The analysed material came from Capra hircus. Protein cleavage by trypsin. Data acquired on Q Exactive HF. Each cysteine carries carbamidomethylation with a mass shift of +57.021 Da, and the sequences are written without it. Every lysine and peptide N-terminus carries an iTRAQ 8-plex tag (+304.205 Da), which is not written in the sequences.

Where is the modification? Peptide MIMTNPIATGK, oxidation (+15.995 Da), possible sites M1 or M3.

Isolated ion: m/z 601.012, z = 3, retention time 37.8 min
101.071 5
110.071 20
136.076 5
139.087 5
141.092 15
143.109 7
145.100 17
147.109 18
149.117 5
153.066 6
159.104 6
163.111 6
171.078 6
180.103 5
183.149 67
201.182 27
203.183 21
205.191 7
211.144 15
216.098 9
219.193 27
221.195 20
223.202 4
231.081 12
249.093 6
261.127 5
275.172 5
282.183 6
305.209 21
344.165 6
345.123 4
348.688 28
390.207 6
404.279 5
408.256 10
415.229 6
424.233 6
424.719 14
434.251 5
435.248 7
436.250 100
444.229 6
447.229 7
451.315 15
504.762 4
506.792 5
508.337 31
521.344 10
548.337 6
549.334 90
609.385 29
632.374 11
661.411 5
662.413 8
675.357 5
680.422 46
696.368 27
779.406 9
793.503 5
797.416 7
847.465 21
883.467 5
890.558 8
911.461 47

There is a fit between b(1) at 436.250 and b(2) at 549.334 and M3, and none between b(1) at 436.250 and b(2) at 549.334 and M1. M3 bears the modification, and the peptide is MIM(+15.99)TNPIATGK.

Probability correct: 0.99
Ion assignments:
- b(1), 436.250
- b(2), 549.334
- internal-PI-CO, 183.149
- b(5), 911.461
- y(4), 680.422
- y(2), 508.337
- y(3), 609.385
- b(3), 696.368
- intact tag, 305.209
- b(5)-CH4SO, 847.465
- internal-PI, 211.144
- y(1), 451.315
- b(3)-CH4SO, 632.374
- a(1), 408.256
- a(2), 521.344
- internal-TN, 216.098
- b(4)-H2O, 779.406
- y(6), 890.558
- y(4)-H2O, 662.413
- b(4), 797.416
- internal-IM(+15.99), 261.127
- a(5), 883.467
- y(5), 793.503